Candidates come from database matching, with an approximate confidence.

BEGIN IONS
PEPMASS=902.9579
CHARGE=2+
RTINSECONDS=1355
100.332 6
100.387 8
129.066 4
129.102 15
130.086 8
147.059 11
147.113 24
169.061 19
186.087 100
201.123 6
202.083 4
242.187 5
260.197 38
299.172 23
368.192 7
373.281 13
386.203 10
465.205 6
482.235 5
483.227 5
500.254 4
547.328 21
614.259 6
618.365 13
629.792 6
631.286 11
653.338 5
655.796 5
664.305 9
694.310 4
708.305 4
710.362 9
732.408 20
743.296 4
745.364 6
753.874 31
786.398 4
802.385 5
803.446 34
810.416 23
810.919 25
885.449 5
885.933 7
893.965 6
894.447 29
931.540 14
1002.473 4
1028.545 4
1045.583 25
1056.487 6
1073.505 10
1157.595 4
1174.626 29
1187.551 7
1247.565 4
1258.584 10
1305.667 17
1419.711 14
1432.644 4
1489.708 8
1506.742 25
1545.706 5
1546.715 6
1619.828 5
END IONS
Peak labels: y1 +K at 147.113, y2 +L at 260.197, y3 +I at 373.281, y4 +C(pam) at 547.328, y5 +A at 618.365, y6 +N at 732.408, y7 +A at 803.446, y8 +K at 931.540, y9 +N at 1045.583, y10 +E at 1174.626, y11 +M at 1305.667, y11^2 at 653.338, y12 +N at 1419.711, y12^2 at 710.362, y13 +S at 1506.742, y13^2 at 753.874, y14 +I at 1619.828, y14^2 at 810.416, b2 +GQ at 186.087, b3 +I at 299.172, b4 +S at 386.203, b6 +NM at 631.286, b9 +ENK at 1002.473, b10 +A at 1073.505, b11 +N at 1187.551, b12 +A at 1258.584, b12^2 at 629.792, b13 +C(pam) at 1432.644, b14 +I at 1545.706, y1-18 at 129.102, y1-17 at 130.086, y2-18 at 242.187, y10-17 at 1157.595, y13-17 at 1489.708, y13-17^2 at 745.364, b2-17 at 169.061, b4-18 at 368.192, b5-18 at 482.235, b6-17 at 614.259, b10-17 at 1056.487, b13-17^2 at 708.305, precursor-17^2 at 894.447, int. IS at 201.123, int. SN at 202.083, y14^2 iso1 at 810.919, b14 iso1 at 1546.715
Leading candidate: GQISNMENKANAC(pam)ILK
ID confidence: good, 90%
Mods: propionamide on C13 | Intensity explained: 88% | Bond coverage: 14 of 15 | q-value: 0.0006 | Protein match: Elongation factor G (fusA, B2UMU2) | Location: 651-666 | Taxon: Akkermansia muciniphila | Precursor neutral mass: 1803.901 Da

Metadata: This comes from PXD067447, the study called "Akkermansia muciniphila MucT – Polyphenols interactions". Sample from Akkermansia muciniphila ATCC BAA-835. Sample details: strain: MucT (ATCC BAA-835); material: cells; medium: basal medium; treatment: vehicle control; time: 12 h. The enzyme used for digestion was trypsin. The peptide ions were fragmented by HCD; the mass spectrometer was Orbitrap Exploris 480.